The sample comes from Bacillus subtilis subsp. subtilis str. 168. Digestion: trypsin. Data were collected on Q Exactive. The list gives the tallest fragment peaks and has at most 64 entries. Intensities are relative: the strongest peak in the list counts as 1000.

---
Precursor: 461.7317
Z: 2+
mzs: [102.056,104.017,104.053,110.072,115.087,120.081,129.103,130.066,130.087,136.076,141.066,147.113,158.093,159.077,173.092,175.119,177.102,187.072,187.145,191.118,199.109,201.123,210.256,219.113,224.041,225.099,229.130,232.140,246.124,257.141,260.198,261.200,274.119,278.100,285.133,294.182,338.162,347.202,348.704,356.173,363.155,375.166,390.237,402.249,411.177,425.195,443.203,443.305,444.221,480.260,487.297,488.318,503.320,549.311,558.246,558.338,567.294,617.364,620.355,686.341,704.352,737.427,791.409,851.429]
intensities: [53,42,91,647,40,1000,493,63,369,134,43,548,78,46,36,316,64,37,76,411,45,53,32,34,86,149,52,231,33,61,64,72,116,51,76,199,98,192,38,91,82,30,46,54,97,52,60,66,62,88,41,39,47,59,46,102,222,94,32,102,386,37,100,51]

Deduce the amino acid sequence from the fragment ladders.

Precursor: m/z 461.7317; charge: 2+; neutral mass: 921.449 Da.

The y series is read from the C-terminus and starts from water plus a proton (19.018):
y1 147.113: +128.095 = K
y2 294.182: +147.069 = F
y3 480.260: +186.078 = W
y4 567.294: +87.034 = S
y5 704.352: +137.058 = H
y6 851.429: +147.077 = F
Interval from the last y ion to the full peptide (MH+): 71.03 = A

b ions: N-terminus first, starting mass one proton (1.007):
b2 219.113: +218.106 = a gap (could be A + F, in either order)
b3 356.173: +137.060 = H
b4 443.203: +87.030 = S
MH+ less water exceeds the last b ion by 461.24, corresponding to an open gap

Answer: the peptide is AFHSWFK, with calculated mass 921.450 Da.

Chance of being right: 0.99
Peak annotations:
* 110.072 = imm. H
* 120.081 = imm. F
* 129.103 = y1-H2O+
* 130.087 = y1-NH3+
* 147.113 = y1+
* 191.118 = a2+
* 219.113 = b2+
* 225.099 = int. HS
* 246.124 = int. SW-CO
* 257.141 = int. FH-CO
* 274.119 = int. SW
* 285.133 = int. FH
* 294.182 = y2+
* 338.162 = b3-H2O+
* 356.173 = b3+
* 411.177 = int. HSW
* 425.195 = b4-H2O+
* 443.203 = b4+
* 480.260 = y3+
* 558.246 = int. FHSW
* 567.294 = y4+
* 686.341 = y5-H2O+
* 704.352 = y5+
* 851.429 = y6+